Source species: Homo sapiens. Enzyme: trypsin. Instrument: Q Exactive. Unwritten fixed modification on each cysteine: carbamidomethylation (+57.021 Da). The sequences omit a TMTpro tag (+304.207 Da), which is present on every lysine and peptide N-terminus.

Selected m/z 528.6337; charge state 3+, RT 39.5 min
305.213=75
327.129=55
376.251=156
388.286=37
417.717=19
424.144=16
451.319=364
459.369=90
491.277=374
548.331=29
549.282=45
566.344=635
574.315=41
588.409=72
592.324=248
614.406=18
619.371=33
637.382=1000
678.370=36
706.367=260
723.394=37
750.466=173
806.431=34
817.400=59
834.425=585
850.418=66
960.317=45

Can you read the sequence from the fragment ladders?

Precursor m/z = 528.6337, charge = 3+, neutral mass = 1582.879 Da.

y ladder, starting at 19.018 for water plus a proton, read from the C-terminus:
y1 451.319: +432.301 = K(+304.21)
y2 566.344: +115.025 = D
y3 637.382: +71.038 = A
y4 750.466: +113.084 = L/I
From the last y ion to the whole peptide (MH+): 833.42 = a gap that this step does not resolve

b ions in order from the N-terminus, measured from a proton (1.007):
b1 376.251: +375.244 = A with the terminal +304.21
b2 491.277: +115.026 = D
b3 592.324: +101.047 = T
b4 706.367: +114.043 = N
b5 834.425: +128.058 = Q

The peptide in the match is ADTNQLADK, at 1582.881 Da by calculation. Note that the steps do not separate L from I.

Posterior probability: 0.99
Explained peaks: 305.213 is cleaved tag; 376.251 is b1; 451.319 is y1; 491.277 is b2; 548.331 is y2-18; 566.344 is y2; 574.315 is b3-18; 592.324 is b3; 619.371 is y3-18; 637.382 is y3; 678.370 is a4; 706.367 is b4; 750.466 is y4; 806.431 is a5; 817.400 is b5-17; 834.425 is b5